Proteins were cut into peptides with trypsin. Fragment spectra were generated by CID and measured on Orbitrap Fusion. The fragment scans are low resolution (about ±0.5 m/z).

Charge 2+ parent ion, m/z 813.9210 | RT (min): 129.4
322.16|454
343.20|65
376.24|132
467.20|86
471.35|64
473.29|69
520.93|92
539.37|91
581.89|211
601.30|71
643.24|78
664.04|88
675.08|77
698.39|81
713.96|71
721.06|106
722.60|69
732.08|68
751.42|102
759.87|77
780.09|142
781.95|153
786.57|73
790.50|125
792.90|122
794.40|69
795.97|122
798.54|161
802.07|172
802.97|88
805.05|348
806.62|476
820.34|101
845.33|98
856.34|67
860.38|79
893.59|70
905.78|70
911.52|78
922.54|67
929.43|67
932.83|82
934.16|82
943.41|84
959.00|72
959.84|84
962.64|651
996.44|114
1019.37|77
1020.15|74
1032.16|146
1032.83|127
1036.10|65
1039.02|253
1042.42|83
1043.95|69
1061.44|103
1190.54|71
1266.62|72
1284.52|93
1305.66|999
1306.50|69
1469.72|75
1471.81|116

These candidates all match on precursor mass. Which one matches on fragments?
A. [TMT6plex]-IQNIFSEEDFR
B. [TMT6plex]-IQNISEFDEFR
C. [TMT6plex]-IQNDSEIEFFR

A
In terms of matched b and y ions, the counts are 14 for A, 10 for B and 7 for C.

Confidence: very strong, 99%
Matched peaks: y2 = 322.16; b1 = 343.20; b2 = 471.35; b4 = 698.39; parent-H2O++ = 805.05; b5 = 845.33; y7 = 929.43; y8 = 1042.42; b7 = 1061.44; b8 = 1190.54; y10-H2O = 1266.62; y10 = 1284.52; b9 = 1305.66; b9 isotope = 1306.50